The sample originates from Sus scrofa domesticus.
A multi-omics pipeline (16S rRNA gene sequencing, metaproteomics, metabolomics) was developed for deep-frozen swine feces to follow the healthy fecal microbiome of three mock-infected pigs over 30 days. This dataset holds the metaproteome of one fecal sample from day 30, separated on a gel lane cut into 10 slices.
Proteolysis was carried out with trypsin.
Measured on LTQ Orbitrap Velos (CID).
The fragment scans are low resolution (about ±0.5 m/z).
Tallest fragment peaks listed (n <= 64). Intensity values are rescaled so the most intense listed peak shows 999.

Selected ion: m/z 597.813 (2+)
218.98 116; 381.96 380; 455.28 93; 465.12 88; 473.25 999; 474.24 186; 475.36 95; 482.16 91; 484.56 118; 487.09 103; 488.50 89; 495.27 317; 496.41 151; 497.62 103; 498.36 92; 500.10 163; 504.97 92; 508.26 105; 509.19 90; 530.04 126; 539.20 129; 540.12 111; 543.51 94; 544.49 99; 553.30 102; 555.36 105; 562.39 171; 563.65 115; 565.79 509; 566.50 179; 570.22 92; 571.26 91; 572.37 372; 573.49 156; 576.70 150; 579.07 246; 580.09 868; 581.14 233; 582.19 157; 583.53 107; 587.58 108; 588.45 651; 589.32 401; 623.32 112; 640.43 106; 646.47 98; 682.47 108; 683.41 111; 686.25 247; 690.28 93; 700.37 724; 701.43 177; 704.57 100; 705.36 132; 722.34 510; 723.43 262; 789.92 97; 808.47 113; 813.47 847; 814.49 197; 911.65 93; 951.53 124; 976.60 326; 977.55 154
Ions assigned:
mz,ion
473.25,y(5)
572.37,y(6)
700.37,y(7)
813.47,y(8)
976.60,y(9)
218.98,b(2)
495.27,b(4)
623.32,b(5)
722.34,b(6)
455.28,y(5)-18
683.41,y(7)-17
705.36,b(6)-17
588.45,precursor-18(2+)
474.24,y(5) M+1
573.49,y(6) M+1
701.43,y(7) M+1
723.43,b(6) M+1
814.49,y(8) M+1
Rank 1: M[Oxidation]AYLQVPGTAK (secure)
Formula: C53H87N13O16S
Order not shown by the fragments: M1-A2, P7-K11